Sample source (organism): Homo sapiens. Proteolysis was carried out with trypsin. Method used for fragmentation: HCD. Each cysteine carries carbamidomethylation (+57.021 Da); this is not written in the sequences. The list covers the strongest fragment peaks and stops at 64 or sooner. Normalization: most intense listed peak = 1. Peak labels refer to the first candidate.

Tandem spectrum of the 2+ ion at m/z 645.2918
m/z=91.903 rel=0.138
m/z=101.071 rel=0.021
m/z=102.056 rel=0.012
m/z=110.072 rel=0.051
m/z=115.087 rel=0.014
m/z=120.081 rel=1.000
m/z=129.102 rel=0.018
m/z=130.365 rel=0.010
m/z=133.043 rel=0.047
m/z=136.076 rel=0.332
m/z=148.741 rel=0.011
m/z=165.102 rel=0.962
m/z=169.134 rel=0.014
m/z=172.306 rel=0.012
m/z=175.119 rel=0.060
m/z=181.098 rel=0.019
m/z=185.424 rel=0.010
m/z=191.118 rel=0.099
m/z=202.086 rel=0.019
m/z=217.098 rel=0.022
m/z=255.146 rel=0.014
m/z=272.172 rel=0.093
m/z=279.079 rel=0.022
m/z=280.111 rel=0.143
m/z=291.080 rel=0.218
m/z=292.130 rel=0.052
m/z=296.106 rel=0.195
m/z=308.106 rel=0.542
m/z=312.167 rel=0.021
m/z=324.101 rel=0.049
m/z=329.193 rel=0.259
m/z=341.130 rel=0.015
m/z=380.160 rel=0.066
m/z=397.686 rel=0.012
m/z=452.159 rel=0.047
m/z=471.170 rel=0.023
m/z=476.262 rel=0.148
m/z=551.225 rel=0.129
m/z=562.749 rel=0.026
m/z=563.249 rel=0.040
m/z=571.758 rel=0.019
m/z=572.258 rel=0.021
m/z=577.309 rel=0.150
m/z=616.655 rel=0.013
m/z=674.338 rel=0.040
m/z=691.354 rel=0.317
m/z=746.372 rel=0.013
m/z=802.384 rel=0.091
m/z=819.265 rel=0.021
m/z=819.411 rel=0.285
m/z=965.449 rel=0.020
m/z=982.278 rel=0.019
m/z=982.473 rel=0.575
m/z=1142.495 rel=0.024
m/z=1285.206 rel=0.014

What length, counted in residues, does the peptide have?
It has 10 residues.

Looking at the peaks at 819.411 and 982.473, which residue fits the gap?
Here the gap is 163.062, a match for tyrosine (Y) with its residue mass of 163.063.

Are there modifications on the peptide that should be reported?
No.

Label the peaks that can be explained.
175.12 [y1]; 272.17 [y2]; 329.19 [y3]; 476.26 [y4]; 577.31 [y5]; 691.35 [y6]; 819.41 [y7]; 982.47 [y8]; 1142.50 [y9]; 571.76 [y9^2]; 308.11 [b2]; 471.17 [b3]; 255.15 [y2-NH3]; 312.17 [y3-NH3]; 802.38 [y7-NH3]; 965.45 [y8-NH3]; 562.75 [y9-H2O^2]; 280.11 [a2]; 292.13 [int(YQ)]; 296.11 [int(CY-CO)]; 324.10 [int(CY)]; 452.16 [int(CYQ)]; 101.07 [immonium Q]; 120.08 [immonium F]; 133.04 [immonium C(cam)]; 136.08 [immonium Y]; 572.26 [y9^2+i]

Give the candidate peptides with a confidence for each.
FCYQNTFGPR, 99%

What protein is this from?
Zinc finger protein with KRAB and SCAN domains 1 (ZKSCAN1, P17029), residues 62 to 71.

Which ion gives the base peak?
The peak at m/z 120.081 is assigned to immonium F, which represents the immonium ion of phenylalanine.

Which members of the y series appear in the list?
y1, y2, y3, y4, y5, y6, y7, y8 and y9.

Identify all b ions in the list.
b2 and b3.